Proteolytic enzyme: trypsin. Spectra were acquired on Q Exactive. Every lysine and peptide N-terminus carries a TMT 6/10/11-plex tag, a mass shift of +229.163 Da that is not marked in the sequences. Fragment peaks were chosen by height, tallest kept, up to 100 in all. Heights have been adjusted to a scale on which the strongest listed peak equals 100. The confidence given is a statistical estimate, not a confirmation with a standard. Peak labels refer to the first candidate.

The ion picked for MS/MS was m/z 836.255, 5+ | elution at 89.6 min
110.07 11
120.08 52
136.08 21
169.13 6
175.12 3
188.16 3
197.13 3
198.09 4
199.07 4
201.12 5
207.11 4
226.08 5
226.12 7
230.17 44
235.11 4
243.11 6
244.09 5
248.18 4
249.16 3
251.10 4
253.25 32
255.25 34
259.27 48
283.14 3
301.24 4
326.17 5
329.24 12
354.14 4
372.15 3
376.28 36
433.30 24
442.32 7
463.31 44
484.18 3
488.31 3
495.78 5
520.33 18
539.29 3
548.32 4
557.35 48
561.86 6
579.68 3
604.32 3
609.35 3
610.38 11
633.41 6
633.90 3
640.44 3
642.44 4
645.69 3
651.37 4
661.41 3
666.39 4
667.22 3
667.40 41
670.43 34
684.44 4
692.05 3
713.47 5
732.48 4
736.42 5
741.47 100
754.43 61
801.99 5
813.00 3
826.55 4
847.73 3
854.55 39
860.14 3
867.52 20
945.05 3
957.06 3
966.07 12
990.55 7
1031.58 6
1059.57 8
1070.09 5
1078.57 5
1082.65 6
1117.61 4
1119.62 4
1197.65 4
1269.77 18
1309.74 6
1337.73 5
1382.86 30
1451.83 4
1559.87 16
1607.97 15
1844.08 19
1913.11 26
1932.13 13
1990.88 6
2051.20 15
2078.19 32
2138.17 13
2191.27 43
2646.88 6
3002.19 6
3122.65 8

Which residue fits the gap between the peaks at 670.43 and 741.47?
Gap 71.04: alanine (A), residue mass 71.04.

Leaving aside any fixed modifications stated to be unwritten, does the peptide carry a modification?
Negative.

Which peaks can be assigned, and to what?
Imm-F 120.08, Imm-Y 136.08, int(PV-CO) 169.13, int(PV) 197.13, int(LS) 201.12, int(SF-CO) 207.11, intact tag 230.17, int(SF) 235.11, int(NQ) 243.11, int(SY) 251.10, int(PGQ) 283.14, a1+ 301.24, b1+ 329.24, y1+ 376.28, b2+ 442.32, y2+ 463.31, b3+ 557.35, y3+ 610.38, a4+ 642.44, y4+ 667.40, b4+ 670.43, a5+ 713.47, y5-H2O+ 736.42, b5+ 741.47, y5+ 754.43, b13++ 801.99, a6+ 826.55, b6+ 854.55, y6+ 867.52, b16-H2O++ 957.06, b16++ 966.07, y8+ 1117.61, b15+ 1844.08, b16-H2O+ 1913.11, b17+ 2078.19, b18+ 2191.27

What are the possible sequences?
1. VLDLAIPVNRPGQLQSFLLSGNQNQQSYLSGFSK, probability 90%

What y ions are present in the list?
y1, y2, y3, y4, y5, y6 and y8.

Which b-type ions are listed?
b1, b2, b3, b4, b5, b6, b13, b15, b16, b17 and b18.

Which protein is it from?
Cupin type-1 domain-containing protein (KIW84_056125, A0A9D5AGJ1, Pisum sativum), residues 146 to 179 (not unique: other genes encoding it, 1).

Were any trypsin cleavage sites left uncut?
Zero missed sites.